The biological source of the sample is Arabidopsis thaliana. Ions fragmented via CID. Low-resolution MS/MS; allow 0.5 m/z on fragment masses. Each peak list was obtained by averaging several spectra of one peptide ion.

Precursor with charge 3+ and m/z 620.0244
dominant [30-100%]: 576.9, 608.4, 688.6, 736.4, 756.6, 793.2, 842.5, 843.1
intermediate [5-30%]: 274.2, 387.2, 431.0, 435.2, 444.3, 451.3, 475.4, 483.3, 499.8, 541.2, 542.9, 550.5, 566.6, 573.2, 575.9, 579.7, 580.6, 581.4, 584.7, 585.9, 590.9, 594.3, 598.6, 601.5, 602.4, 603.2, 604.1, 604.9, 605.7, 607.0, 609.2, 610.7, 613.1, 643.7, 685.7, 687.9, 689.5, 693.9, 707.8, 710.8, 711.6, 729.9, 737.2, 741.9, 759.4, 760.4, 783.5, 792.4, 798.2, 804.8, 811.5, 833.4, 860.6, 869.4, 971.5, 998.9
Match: (+304.21)-GLPLAIETADEGLVR
ID confidence: high
Mods: an iTRAQ 8-plex tag on the N-terminus; Molecular formula: C75[13C]7H140N21[15N]O26; Calculated mass: 1857.0514 Da; Share of listed intensity explained: 50%; Taxon: Arabidopsis thaliana
Fragment assignments:
274.2  y2
387.2  y3
431.0  y8^2+
444.3  y4
475.4  b2
499.8  b7^2+
550.5  b8^2+
573.2  y5
576.9  b9-H2O^2+
585.9  b9^2+
643.7  b10^2+ or y12^2+
685.7  b4
688.6  y6
689.5  y6 iso1
736.4  b12^2+
756.6  b5
759.4  y7
793.2  b13^2+
842.5  b14^2+
860.6  y8